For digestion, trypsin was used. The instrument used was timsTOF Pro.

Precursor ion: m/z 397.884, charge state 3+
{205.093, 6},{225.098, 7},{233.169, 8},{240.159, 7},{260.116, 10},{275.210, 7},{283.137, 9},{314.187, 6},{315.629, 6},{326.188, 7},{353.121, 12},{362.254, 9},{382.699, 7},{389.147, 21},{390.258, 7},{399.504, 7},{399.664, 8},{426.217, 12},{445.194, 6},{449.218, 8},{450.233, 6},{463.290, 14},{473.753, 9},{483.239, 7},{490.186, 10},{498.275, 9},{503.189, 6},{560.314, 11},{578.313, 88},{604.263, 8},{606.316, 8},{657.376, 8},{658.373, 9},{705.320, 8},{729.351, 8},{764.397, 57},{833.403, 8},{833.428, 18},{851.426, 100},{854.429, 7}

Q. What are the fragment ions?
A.
y2+ +KK: 275.210
y4+ +TS: 463.290
y5+ +D: 578.313
y6+ +W: 764.397
y6++: 382.699
y7+ +S: 851.426
y7++: 426.217
b7+: 729.351
y5-H2O+: 560.314
y7-H2O+: 833.403
y8-H2O++: 473.753
internal SWD: 389.147

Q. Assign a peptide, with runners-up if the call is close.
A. IGGLSWDTSKK (firm, 99%)

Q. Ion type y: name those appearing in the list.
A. y2, y4, y5, y6 and y7.